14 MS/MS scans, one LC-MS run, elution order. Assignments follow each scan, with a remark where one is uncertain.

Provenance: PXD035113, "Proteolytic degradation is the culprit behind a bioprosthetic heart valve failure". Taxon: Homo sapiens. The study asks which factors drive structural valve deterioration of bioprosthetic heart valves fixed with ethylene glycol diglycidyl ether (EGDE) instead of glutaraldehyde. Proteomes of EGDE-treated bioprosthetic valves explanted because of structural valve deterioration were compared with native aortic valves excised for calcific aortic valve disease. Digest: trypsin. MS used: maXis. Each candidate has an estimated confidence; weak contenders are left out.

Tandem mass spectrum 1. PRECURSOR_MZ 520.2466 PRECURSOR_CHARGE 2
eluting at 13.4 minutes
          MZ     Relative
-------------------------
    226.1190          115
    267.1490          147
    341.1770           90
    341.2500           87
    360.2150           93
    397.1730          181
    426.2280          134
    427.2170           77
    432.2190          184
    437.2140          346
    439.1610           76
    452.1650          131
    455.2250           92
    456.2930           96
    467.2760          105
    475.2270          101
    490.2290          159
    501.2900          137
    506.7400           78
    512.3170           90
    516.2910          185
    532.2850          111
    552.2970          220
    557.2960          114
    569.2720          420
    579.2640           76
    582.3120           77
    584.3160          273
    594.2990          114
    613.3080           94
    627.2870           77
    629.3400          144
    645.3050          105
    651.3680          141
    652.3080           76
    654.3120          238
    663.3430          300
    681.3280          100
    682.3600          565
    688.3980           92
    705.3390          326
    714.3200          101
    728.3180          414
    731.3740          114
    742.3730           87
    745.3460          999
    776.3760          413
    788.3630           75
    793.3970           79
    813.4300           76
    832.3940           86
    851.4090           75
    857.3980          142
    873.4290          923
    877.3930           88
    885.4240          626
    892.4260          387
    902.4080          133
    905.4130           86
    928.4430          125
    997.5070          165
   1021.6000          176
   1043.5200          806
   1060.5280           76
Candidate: GGN(deam)QLYC(cam)VK, probability 0.50 / GGNQ(deam)LYC(cam)VK, probability 0.10
Too few site-determining ions to place the modification firmly.
Neutral mass: 1038.479 Da
Peaks accounted for (best match): y4 = 569.2720, y5 = 682.3600, y6-NH3 = 793.3970

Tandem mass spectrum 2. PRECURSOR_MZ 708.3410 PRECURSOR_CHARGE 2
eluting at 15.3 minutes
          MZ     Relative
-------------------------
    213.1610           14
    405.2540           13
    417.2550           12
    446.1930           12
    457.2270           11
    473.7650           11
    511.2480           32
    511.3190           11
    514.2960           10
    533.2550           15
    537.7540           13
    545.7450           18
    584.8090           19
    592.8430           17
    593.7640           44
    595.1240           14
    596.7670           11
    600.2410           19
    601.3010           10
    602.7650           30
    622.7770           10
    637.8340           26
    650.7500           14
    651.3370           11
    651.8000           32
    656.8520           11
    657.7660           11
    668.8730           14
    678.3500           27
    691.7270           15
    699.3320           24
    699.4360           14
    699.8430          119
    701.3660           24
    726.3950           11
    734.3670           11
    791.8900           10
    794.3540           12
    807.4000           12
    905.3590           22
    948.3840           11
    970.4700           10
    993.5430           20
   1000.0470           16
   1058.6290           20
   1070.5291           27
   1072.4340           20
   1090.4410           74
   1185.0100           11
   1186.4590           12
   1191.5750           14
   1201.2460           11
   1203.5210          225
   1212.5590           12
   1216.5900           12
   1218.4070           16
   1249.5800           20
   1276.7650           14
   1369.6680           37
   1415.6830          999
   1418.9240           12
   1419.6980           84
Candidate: IVLGQEQDSYGGK with a sodium ion in place of a proton (+21.982 Da); the site is not settled, probability 0.90
Species: Homo sapiens
Neutral mass: 1414.667 Da
Peaks accounted for: y5 = 511.2480, y8 = 905.3590, y10 = 1090.4410, y11 = 1203.5210, y12²⁺ = 651.8000, b2 = 213.1610, b5 = 511.3190, b11 = 1212.5590, y10-H2O = 1072.4340, y11-NH3²⁺ = 593.7640, precursor-H2O²⁺ = 699.3320, precursor-NH3²⁺ = 699.8430, precursor = 1415.6830

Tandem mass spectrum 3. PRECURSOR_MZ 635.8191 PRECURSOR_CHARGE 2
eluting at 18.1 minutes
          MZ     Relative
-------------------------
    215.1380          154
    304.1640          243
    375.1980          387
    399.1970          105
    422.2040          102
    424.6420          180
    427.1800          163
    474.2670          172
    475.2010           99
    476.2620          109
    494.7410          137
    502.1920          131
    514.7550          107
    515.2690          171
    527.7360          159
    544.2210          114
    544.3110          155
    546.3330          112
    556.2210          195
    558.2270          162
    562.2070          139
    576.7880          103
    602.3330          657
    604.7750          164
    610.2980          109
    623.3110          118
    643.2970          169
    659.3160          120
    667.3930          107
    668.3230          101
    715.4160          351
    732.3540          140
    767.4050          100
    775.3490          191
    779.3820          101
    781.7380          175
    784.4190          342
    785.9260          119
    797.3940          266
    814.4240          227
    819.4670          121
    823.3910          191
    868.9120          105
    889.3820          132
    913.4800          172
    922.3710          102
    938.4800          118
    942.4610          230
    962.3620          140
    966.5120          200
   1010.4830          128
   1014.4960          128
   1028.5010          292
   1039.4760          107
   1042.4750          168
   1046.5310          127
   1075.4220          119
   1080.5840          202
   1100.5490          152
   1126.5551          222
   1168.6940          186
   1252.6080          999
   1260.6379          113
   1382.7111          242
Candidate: ELDES(-h2o)LQVAER, probability 0.90
Monoisotopic mass: 1269.6201 Da
Species: Homo sapiens
Neutral mass: 1269.624 Da
Peaks accounted for: y2 = 304.1640, y3 = 375.1980, y4 = 474.2670, y5 = 602.3330, y6 = 715.4160, y7 = 784.4190, y8 = 913.4800, y9 = 1028.5010, y9²⁺ = 514.7550, b5 = 556.2210, y7-NH3 = 767.4050, y9-H2O = 1010.4830, a2 = 215.1380, int. LDES(-h2o) = 427.1800

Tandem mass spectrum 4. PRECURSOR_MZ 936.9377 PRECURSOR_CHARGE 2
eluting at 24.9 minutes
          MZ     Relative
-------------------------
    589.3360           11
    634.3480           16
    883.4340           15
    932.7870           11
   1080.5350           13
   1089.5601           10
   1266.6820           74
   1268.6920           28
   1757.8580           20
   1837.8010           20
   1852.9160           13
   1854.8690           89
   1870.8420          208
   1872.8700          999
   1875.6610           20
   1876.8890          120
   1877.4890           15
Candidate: DSGRDYVSQFEGSALGK(cam), probability 0.15 / DSGRDYVSQFE(cam)GSALGK, probability 0.10
Too few site-determining ions to place the modification firmly.
Neutral mass: 1871.861 Da
Peaks accounted for (best match): y6 = 589.3360, y10 = 1080.5350, y16 = 1757.8580, precursor = 1872.8700

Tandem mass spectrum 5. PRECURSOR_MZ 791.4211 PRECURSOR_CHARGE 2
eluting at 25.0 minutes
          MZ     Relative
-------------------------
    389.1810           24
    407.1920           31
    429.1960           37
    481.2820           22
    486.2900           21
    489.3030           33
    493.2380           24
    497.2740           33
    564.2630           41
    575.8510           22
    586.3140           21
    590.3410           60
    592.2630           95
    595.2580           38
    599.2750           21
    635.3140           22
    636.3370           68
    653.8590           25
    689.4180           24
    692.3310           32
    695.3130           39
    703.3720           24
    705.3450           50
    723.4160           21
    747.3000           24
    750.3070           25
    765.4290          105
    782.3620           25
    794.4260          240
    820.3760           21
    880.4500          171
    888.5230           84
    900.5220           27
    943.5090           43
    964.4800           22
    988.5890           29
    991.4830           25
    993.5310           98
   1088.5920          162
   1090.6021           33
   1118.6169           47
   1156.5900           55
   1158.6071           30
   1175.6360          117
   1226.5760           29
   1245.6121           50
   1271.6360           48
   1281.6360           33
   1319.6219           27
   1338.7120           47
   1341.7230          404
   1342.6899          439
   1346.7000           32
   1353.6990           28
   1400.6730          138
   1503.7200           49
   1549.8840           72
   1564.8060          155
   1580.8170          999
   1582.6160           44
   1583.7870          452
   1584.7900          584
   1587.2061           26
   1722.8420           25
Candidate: N(deam)KYGMVAQVTQTLK, probability 0.75
Neutral mass: 1580.828 Da
Peaks accounted for: y4 = 489.3030, y5 = 590.3410, y6 = 689.4180, y8 = 888.5230, y10 = 1118.6169, y11 = 1175.6360, y12 = 1338.7120, b3 = 407.1920, b5 = 595.2580, y11-NH3 = 1158.6071, b3-H2O = 389.1810

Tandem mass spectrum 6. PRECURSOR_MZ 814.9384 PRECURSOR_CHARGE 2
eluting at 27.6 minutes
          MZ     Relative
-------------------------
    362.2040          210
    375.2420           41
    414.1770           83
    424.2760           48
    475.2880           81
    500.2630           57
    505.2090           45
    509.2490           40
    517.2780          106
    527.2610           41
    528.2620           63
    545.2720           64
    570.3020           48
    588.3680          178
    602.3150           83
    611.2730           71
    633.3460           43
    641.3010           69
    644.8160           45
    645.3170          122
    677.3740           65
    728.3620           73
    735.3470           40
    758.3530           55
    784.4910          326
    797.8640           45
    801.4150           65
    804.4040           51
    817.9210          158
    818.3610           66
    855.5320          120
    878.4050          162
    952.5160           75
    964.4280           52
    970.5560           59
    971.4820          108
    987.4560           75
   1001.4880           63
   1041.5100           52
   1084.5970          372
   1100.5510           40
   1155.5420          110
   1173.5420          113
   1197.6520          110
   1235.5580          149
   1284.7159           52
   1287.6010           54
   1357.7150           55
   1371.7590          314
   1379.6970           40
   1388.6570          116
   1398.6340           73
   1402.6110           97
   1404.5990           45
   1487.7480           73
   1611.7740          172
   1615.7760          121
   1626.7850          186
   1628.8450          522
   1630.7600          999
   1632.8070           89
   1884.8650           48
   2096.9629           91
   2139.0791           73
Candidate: WASSINDAPVLISQK, probability 0.99
Monoisotopic mass: 1627.8570 Da
Species: Homo sapiens
Neutral mass: 1627.862 Da
Peaks accounted for: y3 = 362.2040, y4 = 475.2880, y5 = 588.3680, y7 = 784.4910, y8 = 855.5320, y9 = 970.5560, y10 = 1084.5970, y12 = 1284.7159, y13 = 1371.7590, b5 = 545.2720, b10 = 1041.5100, y13-H2O²⁺ = 677.3740, b4-H2O = 414.1770, b5-H2O = 527.2610, b6-H2O = 641.3010, a5 = 517.2780

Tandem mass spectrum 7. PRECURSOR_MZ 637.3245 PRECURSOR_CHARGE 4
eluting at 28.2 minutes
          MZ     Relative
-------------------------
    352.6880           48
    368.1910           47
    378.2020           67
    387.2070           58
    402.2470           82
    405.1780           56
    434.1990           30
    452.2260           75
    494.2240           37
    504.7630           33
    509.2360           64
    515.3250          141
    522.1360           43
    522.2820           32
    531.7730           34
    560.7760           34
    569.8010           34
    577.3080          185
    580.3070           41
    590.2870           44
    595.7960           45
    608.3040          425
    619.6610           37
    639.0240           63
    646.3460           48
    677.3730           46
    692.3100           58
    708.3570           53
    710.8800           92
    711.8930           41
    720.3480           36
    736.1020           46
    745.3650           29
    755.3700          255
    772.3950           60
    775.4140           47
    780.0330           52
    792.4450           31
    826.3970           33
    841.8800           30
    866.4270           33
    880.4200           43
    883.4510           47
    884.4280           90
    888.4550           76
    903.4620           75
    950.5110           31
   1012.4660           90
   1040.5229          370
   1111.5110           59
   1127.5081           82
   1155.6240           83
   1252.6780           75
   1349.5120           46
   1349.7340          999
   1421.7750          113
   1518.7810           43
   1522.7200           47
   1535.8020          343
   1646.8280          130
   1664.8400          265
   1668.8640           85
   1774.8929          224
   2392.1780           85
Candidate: QKPDGVFQED(-h2o)APVIHQEMIGGLR, probability 0.65 / QKPDGVFQE(-h2o)DAPVIHQEMIGGLR, probability 0.20
Too few site-determining ions to place the modification firmly.
Species: Homo sapiens
Neutral mass: 2545.269 Da
Peaks accounted for (best match): y4 = 402.2470, y5 = 515.3250, y7 = 775.4140, y8 = 903.4620, y9 = 1040.5229, y10²⁺ = 577.3080, y11 = 1252.6780, y12 = 1349.7340, y13²⁺ = 710.8800, y15 = 1646.8280, y16 = 1774.8929, b7 = 772.3950, b5-NH3 = 509.2360, b6-NH3 = 608.3040, b7-NH3 = 755.3700, b9-NH3 = 1012.4660, b14-NH3²⁺ = 745.3650, int. FQE = 405.1780

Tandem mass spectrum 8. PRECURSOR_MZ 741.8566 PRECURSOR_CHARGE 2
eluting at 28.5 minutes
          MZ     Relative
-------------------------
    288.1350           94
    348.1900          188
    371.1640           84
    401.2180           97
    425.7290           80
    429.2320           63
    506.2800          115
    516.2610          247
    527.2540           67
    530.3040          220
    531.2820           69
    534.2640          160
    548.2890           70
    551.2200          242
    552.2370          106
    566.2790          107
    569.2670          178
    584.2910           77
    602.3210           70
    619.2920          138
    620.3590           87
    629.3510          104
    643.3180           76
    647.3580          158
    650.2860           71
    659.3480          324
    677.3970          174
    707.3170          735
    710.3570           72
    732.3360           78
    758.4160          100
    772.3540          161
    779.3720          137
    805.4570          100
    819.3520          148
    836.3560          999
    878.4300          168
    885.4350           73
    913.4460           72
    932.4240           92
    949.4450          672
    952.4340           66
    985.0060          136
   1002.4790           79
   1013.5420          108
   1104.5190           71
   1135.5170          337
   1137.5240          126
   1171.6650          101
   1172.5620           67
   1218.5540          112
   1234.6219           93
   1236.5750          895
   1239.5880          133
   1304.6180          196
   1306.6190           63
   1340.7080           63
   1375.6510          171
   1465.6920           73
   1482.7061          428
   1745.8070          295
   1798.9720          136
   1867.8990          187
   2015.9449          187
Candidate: FVTWIEGVM(ox)RNN(deam), probability 0.65 / FVTWIEGVM(ox)RN(deam)N, probability 0.30
Too few site-determining ions to place the modification firmly.
Species: Homo sapiens
Neutral mass: 1481.699 Da
Peaks accounted for (best match): y4 = 551.2200, y5 = 650.2860, y6 = 707.3170, y7 = 836.3560, y8 = 949.4450, y9 = 1135.5170, y10 = 1236.5750, b3 = 348.1900, b4 = 534.2640, b5 = 647.3580, y6-CH4SO = 643.3180, y7-CH4SO = 772.3540, y8-CH4SO = 885.4350, y8-NH3 = 932.4240, y10-CH4SO = 1172.5620, y10-H2O = 1218.5540, b4-H2O = 516.2610, b5-H2O = 629.3510, precursor = 1482.7061, int. TW = 288.1350, int. TWI = 401.2180

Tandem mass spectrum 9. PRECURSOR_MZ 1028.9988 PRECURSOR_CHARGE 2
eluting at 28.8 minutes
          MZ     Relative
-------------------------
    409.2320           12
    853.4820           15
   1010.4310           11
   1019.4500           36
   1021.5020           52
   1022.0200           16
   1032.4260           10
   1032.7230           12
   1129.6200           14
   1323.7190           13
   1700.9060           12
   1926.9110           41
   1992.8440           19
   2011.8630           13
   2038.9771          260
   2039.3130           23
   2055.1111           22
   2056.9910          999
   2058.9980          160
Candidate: (cam)-EPQDTYHYLPFSLPHR, probability 0.30 / EPQDTYH(cam)YLPFSLPHR, probability 0.05
Too few site-determining ions to place the modification firmly.
Neutral mass: 2055.983 Da
Peaks accounted for (best match): y3 = 409.2320, y7 = 853.4820, y9 = 1129.6200, precursor = 2056.9910

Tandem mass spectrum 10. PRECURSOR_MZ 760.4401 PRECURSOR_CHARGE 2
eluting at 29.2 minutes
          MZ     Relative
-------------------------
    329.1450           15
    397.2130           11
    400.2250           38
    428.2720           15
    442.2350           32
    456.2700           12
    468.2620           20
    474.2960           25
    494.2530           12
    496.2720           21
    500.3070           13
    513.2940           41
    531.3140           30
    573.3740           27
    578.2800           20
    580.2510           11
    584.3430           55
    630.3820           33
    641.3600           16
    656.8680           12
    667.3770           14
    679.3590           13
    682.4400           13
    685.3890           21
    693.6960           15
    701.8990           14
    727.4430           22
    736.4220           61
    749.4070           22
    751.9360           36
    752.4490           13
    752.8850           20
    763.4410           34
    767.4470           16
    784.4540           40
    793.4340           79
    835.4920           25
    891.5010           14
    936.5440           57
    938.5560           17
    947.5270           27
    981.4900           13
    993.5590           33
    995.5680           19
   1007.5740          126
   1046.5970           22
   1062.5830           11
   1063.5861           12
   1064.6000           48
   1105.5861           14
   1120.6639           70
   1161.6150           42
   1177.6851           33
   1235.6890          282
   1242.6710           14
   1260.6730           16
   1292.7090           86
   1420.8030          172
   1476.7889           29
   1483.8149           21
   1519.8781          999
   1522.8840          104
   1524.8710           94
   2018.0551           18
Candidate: VK(cam)DLATVYVDVLK, probability 0.50 / (cam)-VKDLATVYVDVLK, probability 0.10 / VKD(cam)LATVYVDVLK, probability 0.10
Too few site-determining ions to place the modification firmly.
Neutral mass: 1518.866 Da
Peaks accounted for (best match): y4 = 474.2960, y6 = 736.4220, y7 = 835.4920, y8 = 936.5440, y9 = 1007.5740, y10 = 1120.6639, y11 = 1235.6890, y12 = 1420.8030, b3 = 400.2250, b4 = 513.2940, b5 = 584.3430, b6 = 685.3890, b7 = 784.4540, b8 = 947.5270, b9 = 1046.5970, b10 = 1161.6150, b11 = 1260.6730, y12-H2O²⁺ = 701.8990, b4-NH3 = 496.2720, b6-H2O = 667.3770, b11-H2O = 1242.6710, precursor-NH3²⁺ = 751.9360, precursor = 1519.8781

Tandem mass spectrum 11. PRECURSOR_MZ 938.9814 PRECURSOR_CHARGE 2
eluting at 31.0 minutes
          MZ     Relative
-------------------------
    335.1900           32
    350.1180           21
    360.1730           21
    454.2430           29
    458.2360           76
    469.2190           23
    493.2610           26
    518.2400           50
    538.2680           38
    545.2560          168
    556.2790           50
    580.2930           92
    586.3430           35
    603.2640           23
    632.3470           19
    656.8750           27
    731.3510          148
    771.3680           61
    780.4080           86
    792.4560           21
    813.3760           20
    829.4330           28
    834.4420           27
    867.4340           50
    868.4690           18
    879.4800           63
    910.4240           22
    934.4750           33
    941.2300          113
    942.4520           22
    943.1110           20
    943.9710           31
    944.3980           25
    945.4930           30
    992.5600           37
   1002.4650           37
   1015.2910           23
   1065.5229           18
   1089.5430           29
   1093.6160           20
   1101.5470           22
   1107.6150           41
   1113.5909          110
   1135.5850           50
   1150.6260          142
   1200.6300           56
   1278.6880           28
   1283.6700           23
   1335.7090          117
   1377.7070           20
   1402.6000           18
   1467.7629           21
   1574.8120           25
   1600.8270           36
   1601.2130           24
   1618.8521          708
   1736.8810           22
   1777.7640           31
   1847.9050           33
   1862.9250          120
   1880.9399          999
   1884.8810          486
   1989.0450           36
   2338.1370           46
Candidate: FAHWGQGTLVTVSSASTK, probability 0.90
Monoisotopic mass: 1875.9479 Da
Species: Homo sapiens
Neutral mass: 1875.948 Da
Peaks accounted for: y3 = 335.1900, y5 = 493.2610, y6 = 580.2930, y8 = 780.4080, y9 = 879.4800, y10 = 992.5600, y11 = 1093.6160, y12 = 1150.6260, y13 = 1278.6880, y14 = 1335.7090

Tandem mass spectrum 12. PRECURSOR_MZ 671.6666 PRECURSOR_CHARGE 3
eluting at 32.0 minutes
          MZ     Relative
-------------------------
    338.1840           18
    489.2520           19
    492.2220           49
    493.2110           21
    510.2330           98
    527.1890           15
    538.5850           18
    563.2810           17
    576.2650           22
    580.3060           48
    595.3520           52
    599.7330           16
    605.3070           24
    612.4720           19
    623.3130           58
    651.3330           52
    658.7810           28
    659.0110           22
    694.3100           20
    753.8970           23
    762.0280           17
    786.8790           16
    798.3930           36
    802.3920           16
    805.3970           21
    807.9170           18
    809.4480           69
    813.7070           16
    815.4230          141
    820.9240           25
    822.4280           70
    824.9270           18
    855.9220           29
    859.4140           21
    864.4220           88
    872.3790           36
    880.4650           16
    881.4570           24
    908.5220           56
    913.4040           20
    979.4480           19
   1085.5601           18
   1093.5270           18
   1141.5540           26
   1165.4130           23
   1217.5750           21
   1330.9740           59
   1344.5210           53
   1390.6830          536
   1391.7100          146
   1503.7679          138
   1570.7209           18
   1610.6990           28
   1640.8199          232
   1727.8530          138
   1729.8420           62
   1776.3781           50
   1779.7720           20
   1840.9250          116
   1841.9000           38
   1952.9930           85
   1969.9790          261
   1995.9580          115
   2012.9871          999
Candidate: (carb)-ELSHLPSLYDYSAYRR, probability 0.35
Neutral mass: 2011.978 Da
Peaks accounted for: y6 = 815.4230, y8 = 1093.5270, y11 = 1390.6830, y12 = 1503.7679, y13 = 1640.8199, y13²⁺ = 820.9240, y14 = 1727.8530, y14²⁺ = 864.4220, y15 = 1840.9250, b4 = 510.2330, b5 = 623.3130, y6-NH3 = 798.3930, y7-NH3 = 913.4040, y14-NH3²⁺ = 855.9220, b4-H2O = 492.2220, b5-H2O = 605.3070, precursor = 2012.9871, int. LSH = 338.1840, int. PSLYD = 576.2650

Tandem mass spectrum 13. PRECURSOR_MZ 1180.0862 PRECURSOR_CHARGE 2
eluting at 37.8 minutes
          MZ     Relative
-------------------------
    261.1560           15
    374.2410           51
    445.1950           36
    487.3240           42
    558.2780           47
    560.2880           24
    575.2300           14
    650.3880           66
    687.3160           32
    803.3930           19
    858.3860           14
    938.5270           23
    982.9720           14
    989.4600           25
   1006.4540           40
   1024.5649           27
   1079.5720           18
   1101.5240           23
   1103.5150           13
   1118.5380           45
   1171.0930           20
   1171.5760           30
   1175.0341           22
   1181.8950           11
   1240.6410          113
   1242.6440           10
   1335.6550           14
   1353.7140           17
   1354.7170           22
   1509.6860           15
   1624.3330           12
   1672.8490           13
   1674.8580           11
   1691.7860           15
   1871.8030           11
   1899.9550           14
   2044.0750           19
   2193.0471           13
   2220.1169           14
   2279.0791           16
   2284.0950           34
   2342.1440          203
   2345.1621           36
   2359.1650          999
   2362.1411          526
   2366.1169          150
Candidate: SDIEIENGFISESSSIYILNK via the M+1 peak, probability 0.35 / SDIEIEN(deam)GFISESSSIYILNK, probability 0.35
The 1 Da shift has two readings: isotope or deamidation.
Neutral mass: 2358.158 Da (M+1 peak)
Peaks accounted for (best match): y2 = 261.1560, y3 = 374.2410, y4 = 487.3240, y5 = 650.3880, y9 = 1024.5649, y11 = 1240.6410, y12 = 1353.7140, b4 = 445.1950, b5 = 558.2780, b6 = 687.3160, b8 = 858.3860, b10 = 1118.5380, y12 iso1 = 1354.7170

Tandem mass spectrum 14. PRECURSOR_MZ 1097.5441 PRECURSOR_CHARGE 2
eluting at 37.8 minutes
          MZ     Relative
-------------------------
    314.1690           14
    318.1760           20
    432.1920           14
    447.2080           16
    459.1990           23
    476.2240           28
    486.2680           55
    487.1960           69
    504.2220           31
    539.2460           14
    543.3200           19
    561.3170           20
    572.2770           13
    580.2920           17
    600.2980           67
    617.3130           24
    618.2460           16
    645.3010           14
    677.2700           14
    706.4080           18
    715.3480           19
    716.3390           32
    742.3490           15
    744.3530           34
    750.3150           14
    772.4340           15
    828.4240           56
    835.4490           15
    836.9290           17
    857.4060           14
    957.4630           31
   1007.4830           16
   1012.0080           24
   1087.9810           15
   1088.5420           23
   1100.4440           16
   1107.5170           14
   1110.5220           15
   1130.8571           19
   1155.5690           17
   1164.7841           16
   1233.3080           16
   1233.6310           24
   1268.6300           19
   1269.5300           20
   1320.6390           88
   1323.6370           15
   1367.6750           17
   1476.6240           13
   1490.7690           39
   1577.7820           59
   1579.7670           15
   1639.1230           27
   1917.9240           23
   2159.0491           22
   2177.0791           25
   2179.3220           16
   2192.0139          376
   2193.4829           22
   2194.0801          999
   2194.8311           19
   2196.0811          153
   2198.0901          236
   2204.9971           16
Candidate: (cam)-GGGAGFISGLSYLELDNPAGNK, probability 0.55
Neutral mass: 2193.074 Da
Peaks accounted for: y3 = 318.1760, y5 = 486.2680, y7 = 715.3480, y8 = 828.4240, y9 = 957.4630, y11 = 1233.6310, y12 = 1320.6390, y14 = 1490.7690, y15 = 1577.7820, y20²⁺ = 1012.0080, b6 = 504.2220, b7 = 617.3130, y16-H2O²⁺ = 836.9290, a6 = 476.2240, precursor-H2O²⁺ = 1088.5420, precursor = 2194.0801